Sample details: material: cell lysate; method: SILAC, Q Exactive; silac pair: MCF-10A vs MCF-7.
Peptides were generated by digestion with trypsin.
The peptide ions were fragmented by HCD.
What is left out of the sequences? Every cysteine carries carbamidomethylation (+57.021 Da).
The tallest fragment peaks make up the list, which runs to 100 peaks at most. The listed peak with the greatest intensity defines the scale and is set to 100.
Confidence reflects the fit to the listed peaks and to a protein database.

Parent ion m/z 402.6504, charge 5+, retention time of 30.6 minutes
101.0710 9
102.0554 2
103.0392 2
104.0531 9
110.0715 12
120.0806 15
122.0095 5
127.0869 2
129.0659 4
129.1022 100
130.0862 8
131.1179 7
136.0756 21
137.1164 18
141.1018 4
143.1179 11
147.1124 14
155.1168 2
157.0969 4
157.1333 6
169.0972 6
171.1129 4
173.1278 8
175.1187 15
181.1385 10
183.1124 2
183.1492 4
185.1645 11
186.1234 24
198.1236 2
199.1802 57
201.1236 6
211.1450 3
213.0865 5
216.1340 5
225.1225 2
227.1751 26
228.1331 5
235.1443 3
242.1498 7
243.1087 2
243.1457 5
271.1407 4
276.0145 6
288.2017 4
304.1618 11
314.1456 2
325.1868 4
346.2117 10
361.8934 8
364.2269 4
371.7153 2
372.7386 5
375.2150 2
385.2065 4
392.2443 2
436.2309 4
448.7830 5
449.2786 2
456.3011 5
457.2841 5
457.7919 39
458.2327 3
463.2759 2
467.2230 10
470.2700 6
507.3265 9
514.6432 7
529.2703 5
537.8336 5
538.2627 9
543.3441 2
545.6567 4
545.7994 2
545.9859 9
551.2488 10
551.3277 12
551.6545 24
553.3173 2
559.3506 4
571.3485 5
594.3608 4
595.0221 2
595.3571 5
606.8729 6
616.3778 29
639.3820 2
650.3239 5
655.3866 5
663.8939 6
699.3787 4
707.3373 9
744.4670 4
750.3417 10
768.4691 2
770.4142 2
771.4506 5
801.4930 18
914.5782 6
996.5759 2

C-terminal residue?
Lysine, symbol K.

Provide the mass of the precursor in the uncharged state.
The expression (m/z − 1.00728) × 5 evaluates to 2008.216 Da.

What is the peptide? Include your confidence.
ILLQSKNAGAVIGKGGKNIK - confident

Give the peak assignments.
101.0710 is Imm-Q, 129.1022 is y1-H2O, 130.0862 is y1-NH3, 147.1124 is y1, 199.1802 is a2, 227.1751 is b2, 228.1331 is internal GAV, 243.1087 is internal NAG, 243.1457 is internal GKG, 314.1456 is internal NAGA, 364.2269 is y7-NH3 2+, 372.7386 is y7 2+, 449.2786 is y9-NH3 2+, 457.7919 is y9 2+, 458.2327 is internal QSKN, 463.2759 is b9 2+, 507.3265 is y10 2+, 514.6432 is y16 3+, 559.3506 is y5, 571.3485 is y12 2+, 595.0221 is y18 3+, 606.8729 is y13 2+, 616.3778 is y6, 655.3866 is y14-NH3 2+, 663.8939 is y14 2+, 744.4670 is y7, 771.4506 is y16 2+, 801.4930 is y8, 914.5782 is y9, 996.5759 is b10

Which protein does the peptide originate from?
Heterogeneous nuclear ribonucleoprotein K (HNRNPK, P61978), residues 47 to 66.

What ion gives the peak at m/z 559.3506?
The m/z 559.3506 peak is y5, meaning the last 5 residues (GKNIK), charge 1+.